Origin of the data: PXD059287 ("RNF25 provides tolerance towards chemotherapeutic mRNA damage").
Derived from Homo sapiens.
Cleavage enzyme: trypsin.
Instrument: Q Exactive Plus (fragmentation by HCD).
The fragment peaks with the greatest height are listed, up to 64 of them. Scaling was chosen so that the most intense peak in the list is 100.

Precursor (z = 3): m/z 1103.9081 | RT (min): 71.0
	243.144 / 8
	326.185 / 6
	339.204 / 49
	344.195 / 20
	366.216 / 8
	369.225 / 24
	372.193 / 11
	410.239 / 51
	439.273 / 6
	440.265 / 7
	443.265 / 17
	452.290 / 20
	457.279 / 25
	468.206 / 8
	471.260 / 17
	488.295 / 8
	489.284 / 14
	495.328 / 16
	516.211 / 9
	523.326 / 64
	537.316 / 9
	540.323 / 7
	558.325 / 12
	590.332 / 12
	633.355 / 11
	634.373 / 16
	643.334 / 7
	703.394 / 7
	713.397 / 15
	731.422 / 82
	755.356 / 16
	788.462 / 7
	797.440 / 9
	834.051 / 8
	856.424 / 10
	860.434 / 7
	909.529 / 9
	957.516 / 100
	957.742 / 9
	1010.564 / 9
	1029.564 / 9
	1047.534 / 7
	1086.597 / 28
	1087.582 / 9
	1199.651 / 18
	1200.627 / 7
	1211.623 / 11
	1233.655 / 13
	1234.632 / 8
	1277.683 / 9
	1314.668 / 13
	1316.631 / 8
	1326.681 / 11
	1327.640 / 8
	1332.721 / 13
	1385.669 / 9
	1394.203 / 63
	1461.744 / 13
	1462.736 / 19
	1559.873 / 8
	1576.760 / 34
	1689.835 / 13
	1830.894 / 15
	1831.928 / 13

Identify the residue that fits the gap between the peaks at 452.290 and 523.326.
The two peaks differ by 71.036; this matches alanine (A), residue mass 71.037.

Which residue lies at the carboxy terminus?
R (arginine).

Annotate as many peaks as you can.
- 369.225: y3 +PPR
- 440.265: y4 +A
- 537.316: y5 +P
- 634.373: y6 +P
- 731.422: y7 +P
- 366.216: y7++
- 957.516: y9 +PE
- 1199.651: y11 +LE
- 1314.668: y12 +D
- 1461.744: y13 +F
- 1576.760: y14 +D
- 1689.835: y15 +L
- 1394.203: y25++
- 339.204: b3 +IPQ
- 452.290: b4 +L
- 523.326: b5 +A
- 788.462: b8 +PPA
- 1277.683: b13
- 1385.669: y25-NH3++
- 1831.928: b17-NH3
- 1047.534: b19-NH3++
- 1462.736: b27-NH3++
- 495.328: a5
- 326.185: int(TK(+114.04)-H2O)
- 344.195: int(TK(+114.04))
- 410.239: int(PQLA)
- 443.265: int(VTK(+114.04))
- 457.279: int(TK(+114.04)L)
- 471.260: int(K(+114.04)LD)

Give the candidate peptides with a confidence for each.
IPQLAPPASDSTVTK(+114.04)LDFDLEPEPPPAPPR [near certain]

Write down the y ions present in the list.
y3, y4, y5, y6, y7, y9, y11, y12, y13, y14, y15 and y25.

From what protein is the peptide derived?
Serine/threonine-protein kinase N2 (PKN2, Q16513), residues 551 to 580.

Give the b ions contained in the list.
b3, b4, b5, b8 and b13.

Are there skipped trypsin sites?
Zero missed sites.